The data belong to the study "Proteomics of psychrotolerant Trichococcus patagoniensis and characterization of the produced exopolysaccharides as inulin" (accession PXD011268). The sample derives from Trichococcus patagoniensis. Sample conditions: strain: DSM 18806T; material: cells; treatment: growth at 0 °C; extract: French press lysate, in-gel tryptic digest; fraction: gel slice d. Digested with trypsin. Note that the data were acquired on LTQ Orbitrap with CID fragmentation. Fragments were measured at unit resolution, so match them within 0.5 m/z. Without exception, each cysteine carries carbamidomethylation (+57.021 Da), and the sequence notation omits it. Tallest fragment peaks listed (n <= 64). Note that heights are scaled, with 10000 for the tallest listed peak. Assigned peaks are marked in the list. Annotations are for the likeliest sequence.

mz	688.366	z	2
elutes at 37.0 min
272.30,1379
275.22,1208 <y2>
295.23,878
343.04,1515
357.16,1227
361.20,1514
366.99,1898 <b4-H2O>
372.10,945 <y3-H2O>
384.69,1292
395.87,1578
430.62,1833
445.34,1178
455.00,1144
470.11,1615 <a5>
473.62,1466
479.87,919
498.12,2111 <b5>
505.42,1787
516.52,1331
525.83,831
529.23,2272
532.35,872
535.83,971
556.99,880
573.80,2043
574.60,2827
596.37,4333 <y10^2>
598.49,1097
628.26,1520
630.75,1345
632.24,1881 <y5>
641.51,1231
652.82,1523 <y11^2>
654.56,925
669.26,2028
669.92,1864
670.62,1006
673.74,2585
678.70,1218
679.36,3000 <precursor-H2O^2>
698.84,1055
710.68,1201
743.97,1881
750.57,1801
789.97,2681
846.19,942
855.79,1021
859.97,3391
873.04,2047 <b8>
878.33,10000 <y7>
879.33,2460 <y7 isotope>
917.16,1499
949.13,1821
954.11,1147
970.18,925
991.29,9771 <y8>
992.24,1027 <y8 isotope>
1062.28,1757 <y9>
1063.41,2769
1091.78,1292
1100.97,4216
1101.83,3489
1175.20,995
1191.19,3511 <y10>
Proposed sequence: ALEAIMDELDKK - 0.99
Modifications: none
Calculated mass: 1374.7065 Da
Bond coverage: 8 of 11
Protein match: Adenylate kinase (adk, A0A2T5IP74)
Location: 96-107
Taxon: Trichococcus patagoniensis
Measured neutral mass: 1374.717 Da